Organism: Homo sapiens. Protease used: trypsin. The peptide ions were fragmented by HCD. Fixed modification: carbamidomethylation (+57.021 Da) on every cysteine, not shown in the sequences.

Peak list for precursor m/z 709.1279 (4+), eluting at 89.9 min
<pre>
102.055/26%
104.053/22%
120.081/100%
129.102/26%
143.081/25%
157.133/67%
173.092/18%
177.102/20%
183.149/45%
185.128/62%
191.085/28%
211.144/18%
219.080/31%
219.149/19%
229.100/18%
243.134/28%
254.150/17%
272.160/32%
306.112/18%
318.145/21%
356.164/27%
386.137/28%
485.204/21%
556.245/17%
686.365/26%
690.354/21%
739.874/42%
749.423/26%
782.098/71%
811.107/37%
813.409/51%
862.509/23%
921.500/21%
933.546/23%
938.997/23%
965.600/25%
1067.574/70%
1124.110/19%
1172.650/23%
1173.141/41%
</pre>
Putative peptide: LASMSPIGTDLETVKQQIEELKQFK (confidence 90%)
Calculated mass: 2832.4943 Da | Precursor error: -4.2 ppm | Explained intensity: 60% | Protein's organism: Homo sapiens | Measured neutral mass: 2832.482 Da | Order not fixed by the main ion series: L1-A2, G8-I18, E19-K25
Ion assignments: y7 (921.500), y18²⁺ (1067.574), y19²⁺ (1124.110), y20²⁺ (1172.650), y20³⁺ (782.098), y21³⁺ (811.107), b2 (185.128), b3 (272.160), y1-H2O (129.102), b3-H2O (254.150), a2 (157.133), internal PI-CO (183.149), internal SM-CO (191.085), internal PI (211.144), internal SM (219.080), internal LE (243.134), internal SMS (306.112), E immonium (102.055), M immonium (104.053), F immonium (120.081)